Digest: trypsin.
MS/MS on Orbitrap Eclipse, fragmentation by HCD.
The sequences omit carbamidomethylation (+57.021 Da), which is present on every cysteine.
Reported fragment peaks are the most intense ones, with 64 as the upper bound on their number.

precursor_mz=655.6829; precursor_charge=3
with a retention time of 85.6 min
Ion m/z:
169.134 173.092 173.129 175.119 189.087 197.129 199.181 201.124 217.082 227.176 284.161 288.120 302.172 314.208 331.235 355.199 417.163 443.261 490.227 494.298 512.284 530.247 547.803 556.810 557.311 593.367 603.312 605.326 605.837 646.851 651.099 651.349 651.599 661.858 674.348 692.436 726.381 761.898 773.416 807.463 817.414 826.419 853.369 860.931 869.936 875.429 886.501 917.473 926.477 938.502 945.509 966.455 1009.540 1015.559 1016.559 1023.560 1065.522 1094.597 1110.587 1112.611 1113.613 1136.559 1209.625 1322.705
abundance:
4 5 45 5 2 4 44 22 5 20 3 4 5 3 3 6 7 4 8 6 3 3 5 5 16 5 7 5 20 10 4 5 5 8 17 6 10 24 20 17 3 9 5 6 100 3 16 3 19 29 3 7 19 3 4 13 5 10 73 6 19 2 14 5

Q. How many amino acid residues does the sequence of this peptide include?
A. Residues: 18.

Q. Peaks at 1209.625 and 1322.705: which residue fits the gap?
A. The match is leucine or isoleucine (L/I): gap 113.080, residue mass 113.084.

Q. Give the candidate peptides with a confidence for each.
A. ILSEAEIDAHLVALAERD
Confidence in the match: secure, 99%
Lower-ranked matches: none

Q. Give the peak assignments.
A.
490.227: y4
603.312: y5
674.348: y6
773.416: y7
886.501: y8
1023.560: y9
512.284: y9(2+)
1094.597: y10
547.803: y10(2+)
1209.625: y11
1322.705: y12
661.858: y12(2+)
726.381: y13(2+)
761.898: y14(2+)
826.419: y15(2+)
869.936: y16(2+)
926.477: y17(2+)
227.176: b2
314.208: b3
817.414: y15-H2O(2+)
860.931: y16-H2O(2+)
917.473: y17-H2O(2+)
199.181: a2
189.087: int SE-CO
217.082: int SE
288.120: int SEA
417.163: int SEAE
Probably co-isolated: TVTAMDVVYALK [z=2] - b2 201.124, b3 302.172, y3 331.235, y4 494.298, y5 593.367, y6 692.436, y7 807.463, y8 938.502, y9 1009.540, y10 1110.587